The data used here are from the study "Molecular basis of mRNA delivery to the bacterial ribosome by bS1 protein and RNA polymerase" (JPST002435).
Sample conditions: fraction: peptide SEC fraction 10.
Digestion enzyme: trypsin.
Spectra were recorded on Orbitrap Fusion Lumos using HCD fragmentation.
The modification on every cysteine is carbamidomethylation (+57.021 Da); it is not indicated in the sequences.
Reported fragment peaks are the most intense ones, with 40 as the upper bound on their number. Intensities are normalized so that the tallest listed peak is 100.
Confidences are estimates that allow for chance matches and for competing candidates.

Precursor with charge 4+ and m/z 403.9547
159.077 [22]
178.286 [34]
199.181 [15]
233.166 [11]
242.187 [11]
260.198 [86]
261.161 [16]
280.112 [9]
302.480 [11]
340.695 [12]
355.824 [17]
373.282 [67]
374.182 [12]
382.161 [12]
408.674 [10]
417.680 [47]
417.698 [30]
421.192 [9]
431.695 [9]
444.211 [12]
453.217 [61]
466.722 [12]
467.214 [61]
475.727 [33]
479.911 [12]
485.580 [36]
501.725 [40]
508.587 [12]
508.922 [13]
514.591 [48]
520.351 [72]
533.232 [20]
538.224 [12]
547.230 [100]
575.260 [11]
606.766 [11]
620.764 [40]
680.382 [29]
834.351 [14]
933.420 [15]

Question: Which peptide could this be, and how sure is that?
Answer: ASGTEHHGGVCFLIK (high)

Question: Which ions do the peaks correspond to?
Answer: b2 (159.077), internal FL-CO (233.166), y2-H2O (242.187), y2 (260.198), internal FL (261.161), y5 2+ (340.695), y3 (373.282), b9-H2O 2+ (408.674), b9 2+ (417.680), internal CFL (421.192), b10 2+ (467.214), y13 3+ (485.580), y14 3+ (514.591), y4 (520.351), b11-H2O 2+ (538.224), b11 2+ (547.230), b12 2+ (620.764), y5 (680.382), b9 (834.351), b10 (933.420)